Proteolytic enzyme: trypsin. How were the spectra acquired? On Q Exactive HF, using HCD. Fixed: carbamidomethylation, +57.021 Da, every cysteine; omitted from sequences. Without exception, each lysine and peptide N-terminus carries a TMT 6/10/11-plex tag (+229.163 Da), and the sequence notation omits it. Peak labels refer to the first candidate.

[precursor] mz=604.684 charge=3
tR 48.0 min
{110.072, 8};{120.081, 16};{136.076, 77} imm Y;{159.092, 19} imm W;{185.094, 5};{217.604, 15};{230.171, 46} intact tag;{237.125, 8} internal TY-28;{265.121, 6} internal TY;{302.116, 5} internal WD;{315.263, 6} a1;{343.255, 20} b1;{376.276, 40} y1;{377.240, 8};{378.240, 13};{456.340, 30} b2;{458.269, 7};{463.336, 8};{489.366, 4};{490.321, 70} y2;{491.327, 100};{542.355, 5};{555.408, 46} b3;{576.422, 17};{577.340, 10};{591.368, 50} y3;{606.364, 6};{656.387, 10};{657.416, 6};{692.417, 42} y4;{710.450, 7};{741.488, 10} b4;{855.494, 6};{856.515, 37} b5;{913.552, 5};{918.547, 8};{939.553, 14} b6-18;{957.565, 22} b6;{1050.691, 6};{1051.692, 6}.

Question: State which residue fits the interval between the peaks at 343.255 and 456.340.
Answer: For a gap of 113.085, the match is leucine or isoleucine (L/I), with residue mass 113.084.

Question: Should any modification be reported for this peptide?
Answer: No, there is none to report.

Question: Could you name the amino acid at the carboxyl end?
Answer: Lysine [K].

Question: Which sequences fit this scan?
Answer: LIVWDTYTTNK [99%]

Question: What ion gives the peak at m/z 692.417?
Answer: The annotation at m/z 692.417 is y4, which stands for the last 4 residues (TTNK), charge 1+.

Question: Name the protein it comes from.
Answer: Guanine nucleotide-binding protein G(I)/G(S)/G(T) subunit beta-3 (Gnb3, P52287), residues 79 to 89.

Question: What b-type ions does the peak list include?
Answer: b1, b2, b3, b4, b5 and b6.

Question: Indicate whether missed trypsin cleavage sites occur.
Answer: No.